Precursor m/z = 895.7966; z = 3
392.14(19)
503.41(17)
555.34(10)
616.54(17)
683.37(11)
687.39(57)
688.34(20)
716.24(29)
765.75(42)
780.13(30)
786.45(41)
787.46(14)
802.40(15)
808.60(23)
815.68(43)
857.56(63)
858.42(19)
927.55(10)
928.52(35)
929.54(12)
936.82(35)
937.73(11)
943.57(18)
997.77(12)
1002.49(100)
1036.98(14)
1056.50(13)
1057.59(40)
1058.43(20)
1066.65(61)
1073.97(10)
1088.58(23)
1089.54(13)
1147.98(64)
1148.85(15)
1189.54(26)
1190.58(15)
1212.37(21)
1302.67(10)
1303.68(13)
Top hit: DFEYQMEIAKKLTC[Carbamidomethyl]AAVAIKRAE 99%
Chemical formula: C118H193N31O36S2
Precursor mass error: +0.5 ppm
Share of listed intensity explained: 76%
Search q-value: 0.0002
From protein: Probable pyruvate decarboxylase Pdc101 (pdc101, Q92345)
Neutral mass: 2684.368 Da
Residues whose order the peaks leave open: D1-F2, Y4-Q5, E7-I8, A18-I19, K20-E23
Peak labels: 503.41 -> y4, 687.39 -> y6, 786.45 -> y7, 857.56 -> y8, 928.52 -> y9, 1088.58 -> y10, 1189.54 -> y11, 1302.67 -> y12, 716.24 -> y13(2+), 780.13 -> y14(2+), 815.68 -> y15(2+), 936.82 -> y17(2+), 1002.49 -> y18(2+), 1147.98 -> y20(2+), 765.75 -> y20(3+), 1212.37 -> y21(2+), 808.60 -> y21(3+), 392.14 -> b3, 1056.50 -> b8, 927.55 -> y17-18(2+), 683.37 -> b11-18(2+) or b5, 688.34 -> y6+i, 787.46 -> y7+i, 858.42 -> y8+i, 929.54 -> y9+i, 1089.54 -> y10+i, 1190.58 -> y11+i

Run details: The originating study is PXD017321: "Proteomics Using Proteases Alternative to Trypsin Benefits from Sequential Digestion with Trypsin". Biological source: Schizosaccharomyces pombe OY26. The sample: strain: oy26; material: whole cell lysate; extract: in-gel digest with AspN. Peptides were produced with Asp-N as the protease. MS instrument: LTQ Orbitrap Elite | fragmentation: CID. Fragment m/z values are accurate only to about 0.5.